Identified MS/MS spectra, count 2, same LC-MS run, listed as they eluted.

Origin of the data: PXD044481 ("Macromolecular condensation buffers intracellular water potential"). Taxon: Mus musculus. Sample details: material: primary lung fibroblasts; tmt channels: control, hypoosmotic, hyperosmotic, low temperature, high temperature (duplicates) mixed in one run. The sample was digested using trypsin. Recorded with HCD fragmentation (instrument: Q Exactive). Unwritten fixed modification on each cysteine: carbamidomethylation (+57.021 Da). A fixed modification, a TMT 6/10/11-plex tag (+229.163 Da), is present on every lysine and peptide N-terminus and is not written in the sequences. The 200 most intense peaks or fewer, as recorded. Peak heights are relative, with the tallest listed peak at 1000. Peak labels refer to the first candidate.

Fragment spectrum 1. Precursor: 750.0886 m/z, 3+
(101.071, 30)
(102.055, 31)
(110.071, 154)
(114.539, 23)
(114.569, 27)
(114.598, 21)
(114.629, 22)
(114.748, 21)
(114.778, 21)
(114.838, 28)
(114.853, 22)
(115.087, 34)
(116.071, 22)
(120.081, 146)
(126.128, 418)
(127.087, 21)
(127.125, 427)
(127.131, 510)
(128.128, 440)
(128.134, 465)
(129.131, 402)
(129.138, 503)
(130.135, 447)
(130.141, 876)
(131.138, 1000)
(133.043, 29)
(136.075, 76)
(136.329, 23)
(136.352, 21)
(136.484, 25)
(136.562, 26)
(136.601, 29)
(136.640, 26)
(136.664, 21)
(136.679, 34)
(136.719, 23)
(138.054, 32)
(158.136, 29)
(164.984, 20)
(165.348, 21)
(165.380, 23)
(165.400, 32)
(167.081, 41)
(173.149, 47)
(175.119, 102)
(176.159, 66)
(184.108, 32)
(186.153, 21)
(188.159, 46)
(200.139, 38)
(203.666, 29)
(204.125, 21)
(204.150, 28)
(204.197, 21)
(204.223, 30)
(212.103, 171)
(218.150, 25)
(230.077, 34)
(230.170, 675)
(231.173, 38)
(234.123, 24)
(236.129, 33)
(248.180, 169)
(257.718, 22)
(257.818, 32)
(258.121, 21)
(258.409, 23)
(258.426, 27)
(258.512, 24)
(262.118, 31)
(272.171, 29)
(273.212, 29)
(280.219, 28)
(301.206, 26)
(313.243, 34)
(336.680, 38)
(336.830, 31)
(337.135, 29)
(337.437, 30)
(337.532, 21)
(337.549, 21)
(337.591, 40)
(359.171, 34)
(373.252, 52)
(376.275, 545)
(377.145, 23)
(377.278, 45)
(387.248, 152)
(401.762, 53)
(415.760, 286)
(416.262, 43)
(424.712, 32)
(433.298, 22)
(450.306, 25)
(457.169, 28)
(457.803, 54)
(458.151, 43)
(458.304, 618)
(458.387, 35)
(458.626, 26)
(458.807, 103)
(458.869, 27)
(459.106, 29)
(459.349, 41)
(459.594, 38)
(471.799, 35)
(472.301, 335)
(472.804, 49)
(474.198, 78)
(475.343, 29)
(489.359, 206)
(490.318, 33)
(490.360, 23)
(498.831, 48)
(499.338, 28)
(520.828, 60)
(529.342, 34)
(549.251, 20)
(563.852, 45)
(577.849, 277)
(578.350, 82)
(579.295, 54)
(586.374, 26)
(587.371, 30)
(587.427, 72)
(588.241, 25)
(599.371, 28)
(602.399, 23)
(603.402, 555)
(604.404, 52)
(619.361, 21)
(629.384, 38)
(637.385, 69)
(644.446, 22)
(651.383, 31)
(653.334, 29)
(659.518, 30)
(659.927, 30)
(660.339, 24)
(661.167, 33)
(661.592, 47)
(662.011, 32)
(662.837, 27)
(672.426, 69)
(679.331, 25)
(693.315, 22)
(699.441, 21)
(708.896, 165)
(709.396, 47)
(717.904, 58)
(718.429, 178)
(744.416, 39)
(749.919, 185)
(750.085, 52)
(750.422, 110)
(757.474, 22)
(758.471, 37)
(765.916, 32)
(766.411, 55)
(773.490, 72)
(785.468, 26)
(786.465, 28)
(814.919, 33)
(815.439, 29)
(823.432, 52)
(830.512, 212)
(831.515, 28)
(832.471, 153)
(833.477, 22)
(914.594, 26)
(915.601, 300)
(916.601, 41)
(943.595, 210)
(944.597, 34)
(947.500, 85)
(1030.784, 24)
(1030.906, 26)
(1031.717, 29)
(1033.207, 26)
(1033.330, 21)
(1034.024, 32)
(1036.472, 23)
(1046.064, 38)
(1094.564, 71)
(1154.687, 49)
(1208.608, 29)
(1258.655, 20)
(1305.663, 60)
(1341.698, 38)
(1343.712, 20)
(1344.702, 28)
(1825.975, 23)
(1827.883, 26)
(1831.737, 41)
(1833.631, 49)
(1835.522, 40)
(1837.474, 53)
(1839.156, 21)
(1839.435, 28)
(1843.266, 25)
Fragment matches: y1 +K = 376.275, y2 +I = 489.359, y3 +N = 603.402, y4 +N(deam) = 718.429, y5 +N = 832.471, y6 +D = 947.500, y7 +F = 1094.564, y8 +N = 1208.608, y9 +P = 1305.663, y9 2+ = 653.334, b1 +K = 587.427, b2 +G = 644.446, b3 +E = 773.490, b3 2+ = 387.248, b4 +G = 830.512, b4 2+ = 415.760, b5 +L = 943.595, b5 2+ = 472.301, b6 2+ +P = 520.828, b7 +N = 1154.687, b7 2+ = 577.849, b8 2+ +F = 651.383, b9 2+ +D = 708.896, b10 2+ +N = 765.916, b11 2+ +N(deam) = 823.432, y3-NH3 = 586.374, y5-NH3 = 815.439, b11-NH3 2+ = 814.919, a5 = 915.601, parent-NH3 3+ = 744.416, parent 3+ = 750.085, int(PN-CO) = 184.108, int(PN) = 212.103, int(DN) = 230.077, int(NF-CO) = 234.123, int(NF) = 262.118, int(PNF) = 359.171, int(NFD) = 377.145, int(PNFD) = 474.198, int(PNFDN) = 588.241, imm(E) = 102.055, imm(F) = 120.081, cleaved tag = 230.170, reporter = 126.128, reporter = 127.125, reporter = 127.131, reporter = 128.128, reporter = 128.134, reporter = 129.131, reporter = 129.138, reporter = 130.135, reporter = 130.141, reporter = 131.138, cleaved tag isotope = 231.173, y1 isotope = 377.278, b4 2+ isotope = 416.262, b5 2+ isotope = 472.804, y2 isotope = 490.360, b7 2+ isotope = 578.350, y3 isotope = 604.404, b9 2+ isotope = 709.396, parent 3+ isotope = 750.422, b10 2+ isotope = 766.411, b4 isotope = 831.515, y5 isotope = 833.477, a5 isotope = 916.601, b5 isotope = 944.597
Proposed peptide: KGEGLPNFDNN(deam)NIK [99%]
PTMs: deamidation on N11; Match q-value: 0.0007; Protein match: DnaJ homolog subfamily B member 11 (Dnajb11, Q99KV1); Location: 302-315; Order not fixed by the main ion series: none

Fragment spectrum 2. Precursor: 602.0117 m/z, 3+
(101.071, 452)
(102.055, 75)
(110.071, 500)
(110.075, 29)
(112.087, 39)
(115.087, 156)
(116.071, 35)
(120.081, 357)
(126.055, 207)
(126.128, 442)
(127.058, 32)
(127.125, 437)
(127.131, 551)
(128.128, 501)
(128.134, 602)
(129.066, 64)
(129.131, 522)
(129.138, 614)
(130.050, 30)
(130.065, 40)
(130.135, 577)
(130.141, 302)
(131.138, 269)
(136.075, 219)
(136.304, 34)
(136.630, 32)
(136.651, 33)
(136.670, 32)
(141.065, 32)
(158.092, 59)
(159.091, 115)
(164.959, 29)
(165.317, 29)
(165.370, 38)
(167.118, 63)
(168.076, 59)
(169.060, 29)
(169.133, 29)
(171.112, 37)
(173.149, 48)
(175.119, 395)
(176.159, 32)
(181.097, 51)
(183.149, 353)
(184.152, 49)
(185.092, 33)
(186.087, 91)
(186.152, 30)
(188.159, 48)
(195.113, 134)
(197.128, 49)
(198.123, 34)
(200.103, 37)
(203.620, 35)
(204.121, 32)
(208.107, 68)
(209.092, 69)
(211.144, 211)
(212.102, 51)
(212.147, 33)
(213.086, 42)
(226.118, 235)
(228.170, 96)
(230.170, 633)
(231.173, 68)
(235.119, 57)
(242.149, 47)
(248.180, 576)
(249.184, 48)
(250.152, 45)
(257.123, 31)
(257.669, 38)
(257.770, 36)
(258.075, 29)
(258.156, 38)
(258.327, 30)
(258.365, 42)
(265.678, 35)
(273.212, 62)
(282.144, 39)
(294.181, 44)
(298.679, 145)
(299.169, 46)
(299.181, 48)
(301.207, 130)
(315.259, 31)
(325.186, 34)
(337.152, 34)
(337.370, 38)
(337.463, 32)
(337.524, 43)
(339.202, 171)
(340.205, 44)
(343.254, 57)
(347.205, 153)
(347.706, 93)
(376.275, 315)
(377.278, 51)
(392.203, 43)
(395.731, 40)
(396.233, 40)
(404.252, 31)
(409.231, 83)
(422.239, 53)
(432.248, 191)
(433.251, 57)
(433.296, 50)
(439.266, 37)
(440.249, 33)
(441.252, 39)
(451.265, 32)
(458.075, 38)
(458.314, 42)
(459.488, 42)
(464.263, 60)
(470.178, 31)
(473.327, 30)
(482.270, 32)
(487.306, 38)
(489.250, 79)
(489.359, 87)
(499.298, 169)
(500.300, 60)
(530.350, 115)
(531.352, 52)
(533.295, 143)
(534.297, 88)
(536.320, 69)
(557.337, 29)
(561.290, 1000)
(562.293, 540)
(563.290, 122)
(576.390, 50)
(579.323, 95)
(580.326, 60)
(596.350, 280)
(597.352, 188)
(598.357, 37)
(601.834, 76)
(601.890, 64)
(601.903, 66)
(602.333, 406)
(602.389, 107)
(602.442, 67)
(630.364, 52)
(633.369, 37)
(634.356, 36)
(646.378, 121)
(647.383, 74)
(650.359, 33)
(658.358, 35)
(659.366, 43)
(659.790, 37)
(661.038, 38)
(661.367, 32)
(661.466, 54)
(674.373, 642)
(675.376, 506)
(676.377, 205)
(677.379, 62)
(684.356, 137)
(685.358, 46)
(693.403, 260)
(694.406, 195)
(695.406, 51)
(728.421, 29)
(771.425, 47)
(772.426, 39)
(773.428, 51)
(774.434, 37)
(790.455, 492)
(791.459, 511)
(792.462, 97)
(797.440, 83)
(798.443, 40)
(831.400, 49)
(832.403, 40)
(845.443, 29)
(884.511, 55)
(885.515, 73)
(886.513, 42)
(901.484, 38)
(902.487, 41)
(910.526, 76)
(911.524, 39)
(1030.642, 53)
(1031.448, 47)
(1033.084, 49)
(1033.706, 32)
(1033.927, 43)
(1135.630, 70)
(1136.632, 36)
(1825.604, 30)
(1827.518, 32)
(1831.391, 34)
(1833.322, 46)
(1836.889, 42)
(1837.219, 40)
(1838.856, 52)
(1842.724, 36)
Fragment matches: y1 +R = 175.119, y4 +PVQ = 499.298, y4 2+ = 250.152, y5 +P = 596.350, y5 2+ = 298.679, y6 +P = 693.403, y6 2+ = 347.205, y7 +P = 790.455, y7 2+ = 395.731, b1 +A = 301.207, b2 +M = 432.248, b3 +E = 561.290, b4 +I = 674.373, b5 +P = 771.425, b6 +L = 884.511, y1-NH3 = 158.092, y4-NH3 = 482.270, y5-NH3 = 579.323, y7-NH3 = 773.428, y8-NH3 = 901.484, a1 = 273.212, a2 = 404.252, a3 = 533.295, a4 = 646.378, int(PPV) = 294.181, int(PVQ) = 325.186, int(PLQ) = 339.202, int(PPVQ) = 422.239, int(PLQPPP) = 630.364, imm(Q) = 101.071, imm(E) = 102.055, imm(R-NH3) = 112.087, cleaved tag = 230.170, reporter = 126.128, reporter = 127.125, reporter = 127.131, reporter = 128.128, reporter = 128.134, reporter = 129.131, reporter = 129.138, reporter = 130.135, reporter = 130.141, reporter = 131.138, cleaved tag isotope = 231.173, y5 2+ isotope = 299.181, int(PLQ) isotope = 340.205, y6 2+ isotope = 347.706, y7 2+ isotope = 396.233, b2 isotope = 433.251, y4 isotope = 500.300, a3 isotope = 534.297, b3 isotope = 562.293, y5-NH3 isotope = 580.326, y5 isotope = 597.352, y5 2nd isotope = 598.357, a4 isotope = 647.383, b4 isotope = 675.376, b4 2nd isotope = 676.377, b4 3rd isotope = 677.379, y6 isotope = 694.406, y6 2nd isotope = 695.406, b5 isotope = 772.426, y7-NH3 isotope = 774.434, y7 isotope = 791.459, y7 2nd isotope = 792.462, b6 isotope = 885.515, b6 2nd isotope = 886.513, y8-NH3 isotope = 902.487
Proposed peptide: AMEIPLQPPPPVQR isolated at M+2 [99%]
PTMs: only the fixed ones; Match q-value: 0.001; Protein match: Golgi reassembly-stacking protein 1 (Gorasp1, Q91X51); Location: 291-304; Order not fixed by the main ion series: P11-Q13